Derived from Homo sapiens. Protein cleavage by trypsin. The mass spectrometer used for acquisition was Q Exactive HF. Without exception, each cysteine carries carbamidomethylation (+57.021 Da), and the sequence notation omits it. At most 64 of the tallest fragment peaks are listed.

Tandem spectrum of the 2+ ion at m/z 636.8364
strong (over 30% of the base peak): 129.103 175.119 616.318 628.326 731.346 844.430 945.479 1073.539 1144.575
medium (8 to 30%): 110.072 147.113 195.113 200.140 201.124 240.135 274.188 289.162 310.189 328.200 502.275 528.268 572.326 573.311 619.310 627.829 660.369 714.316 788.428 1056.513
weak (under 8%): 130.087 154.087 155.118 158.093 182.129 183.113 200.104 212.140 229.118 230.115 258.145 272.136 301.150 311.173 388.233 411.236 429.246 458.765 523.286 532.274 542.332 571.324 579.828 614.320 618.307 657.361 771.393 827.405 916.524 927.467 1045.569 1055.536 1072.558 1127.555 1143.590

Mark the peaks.
y1 at 147.113 | y5 at 532.274 | y8 at 945.479 | y9 at 1073.539 | y10 at 1144.575 | b2 at 200.140 | b3 at 328.200 | b9 at 1055.536 | b9^2 at 528.268 | y1-H2O at 129.103 | y1-NH3 at 130.087 | y2-NH3 at 201.124 | y8-H2O at 927.467 | y9-NH3 at 1056.513 | y10-NH3 at 1127.555 | b2-H2O at 182.129 | b2-NH3 at 183.113 | b3-H2O at 310.189 | b3-NH3 at 311.173 | precursor-H2O^2 at 627.829 | precursor-NH3^2 at 628.326

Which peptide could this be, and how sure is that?
KAQQERENAAK (almost certain, 99%)